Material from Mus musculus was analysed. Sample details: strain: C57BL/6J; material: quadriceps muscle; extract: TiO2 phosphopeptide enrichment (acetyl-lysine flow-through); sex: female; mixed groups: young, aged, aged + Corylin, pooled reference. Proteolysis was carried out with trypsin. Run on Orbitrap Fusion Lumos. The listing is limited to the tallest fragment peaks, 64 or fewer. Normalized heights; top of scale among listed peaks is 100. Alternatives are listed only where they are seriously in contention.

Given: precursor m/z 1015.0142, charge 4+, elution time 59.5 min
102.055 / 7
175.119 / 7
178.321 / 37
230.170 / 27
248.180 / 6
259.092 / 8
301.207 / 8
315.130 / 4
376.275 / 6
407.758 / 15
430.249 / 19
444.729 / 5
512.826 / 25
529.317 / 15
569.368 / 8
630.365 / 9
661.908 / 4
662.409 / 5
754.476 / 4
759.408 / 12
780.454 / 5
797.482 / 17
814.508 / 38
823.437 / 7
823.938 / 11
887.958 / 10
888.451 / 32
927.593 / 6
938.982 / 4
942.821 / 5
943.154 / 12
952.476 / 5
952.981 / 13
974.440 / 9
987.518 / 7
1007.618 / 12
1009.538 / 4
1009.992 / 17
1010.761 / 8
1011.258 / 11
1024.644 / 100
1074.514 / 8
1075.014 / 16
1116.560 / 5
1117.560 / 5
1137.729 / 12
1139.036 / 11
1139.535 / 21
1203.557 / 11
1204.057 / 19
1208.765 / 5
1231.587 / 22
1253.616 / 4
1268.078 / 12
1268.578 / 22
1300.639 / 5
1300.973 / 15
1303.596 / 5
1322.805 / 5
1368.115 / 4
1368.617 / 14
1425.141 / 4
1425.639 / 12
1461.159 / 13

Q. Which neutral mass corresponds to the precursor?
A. Neutral mass = 4 × (m/z − 1.00728) = 4056.028 Da.

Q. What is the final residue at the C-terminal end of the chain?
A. Arginine [R].

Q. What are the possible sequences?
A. (tmt)-AEVTEEVEDGK(tmt)EEDEEEEAENALPIPANK(tmt)R (0.99)

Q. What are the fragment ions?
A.
ion	m/z
y1	175.12
y5	814.51
y5++	407.76
y6	927.59
y7	1024.64
y7++	512.83
y8	1137.73
y8++	569.37
y9	1208.77
y10	1322.81
y10++	661.91
y21+++	942.82
b1	301.21
b2	430.25
b3	529.32
b4	630.37
b5	759.41
b6	888.45
b7	987.52
b8	1116.56
b9	1231.59
b11++	823.44
b12++	887.96
b13++	952.48
b14++	1009.99
b15++	1074.51
b16++	1139.04
b17++	1203.56
b18++	1268.08
b19++	1303.60
b20++	1368.12
b21++	1425.14
y5-NH3	797.48
y7-NH3	1007.62
prec-NH3++++	1010.76
internal-EE	259.09
internal-AEN	315.13
Imm-E	102.06
tag ion	230.17
y10++ 13C	662.41
b11++ 13C	823.94
y21+++ 13C	943.15
b15++ 13C	1075.01
b8 13C	1117.56
b16++ 13C	1139.54
b17++ 13C	1204.06
b18++ 13C	1268.58
b21++ 13C	1425.64

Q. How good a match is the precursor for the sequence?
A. The mass error is +0.2 ppm, as the calculated m/z is 1015.0140.